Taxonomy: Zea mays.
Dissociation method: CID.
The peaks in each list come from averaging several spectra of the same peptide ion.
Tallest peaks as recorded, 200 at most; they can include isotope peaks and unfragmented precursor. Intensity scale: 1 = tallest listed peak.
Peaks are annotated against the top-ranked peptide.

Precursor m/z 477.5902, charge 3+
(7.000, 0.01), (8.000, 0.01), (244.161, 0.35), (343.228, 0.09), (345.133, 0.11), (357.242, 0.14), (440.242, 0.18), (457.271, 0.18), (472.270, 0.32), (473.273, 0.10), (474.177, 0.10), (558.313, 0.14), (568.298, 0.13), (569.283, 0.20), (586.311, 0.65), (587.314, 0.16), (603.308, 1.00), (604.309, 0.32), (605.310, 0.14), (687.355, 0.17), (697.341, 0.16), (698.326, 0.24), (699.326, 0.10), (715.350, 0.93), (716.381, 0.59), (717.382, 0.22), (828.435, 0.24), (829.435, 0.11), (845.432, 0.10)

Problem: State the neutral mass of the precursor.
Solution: Multiplying (m/z − 1.00728) by 3 gives a neutral mass of 1429.749 Da.

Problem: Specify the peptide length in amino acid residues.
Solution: Peptide length = 12 residues.

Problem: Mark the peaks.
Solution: 244.161 y2; 357.242 y3; 472.270 y4; 603.308 y5; 716.381 y6; 845.432 y7; 343.228 b3; 457.271 b4; 586.311 b5; 715.350 b6; 828.435 b7; 440.242 b4-NH3; 568.298 b5-H2O; 569.283 b5-NH3; 697.341 b6-H2O; 698.326 b6-NH3; 558.313 a5; 687.355 a6; 345.133 internal TNE; 474.177 internal TNEE; 473.273 y4 iso1; 587.314 b5 iso1; 604.309 y5 iso1; 605.310 y5 iso2; 699.326 b6-NH3 iso1; 717.382 y6 iso1; 829.435 b7 iso1

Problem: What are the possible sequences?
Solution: KLTNEEIMDIPK
Posterior probability: 0.99

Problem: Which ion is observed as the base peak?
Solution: m/z 603.308: y5, the last 5 residues (MDIPK), charge 1+.

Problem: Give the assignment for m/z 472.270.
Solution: You are looking at y4 at m/z 472.270, which corresponds to the last 4 residues (DIPK), charge 1+.

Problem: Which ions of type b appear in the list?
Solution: b3, b4, b5, b6 and b7.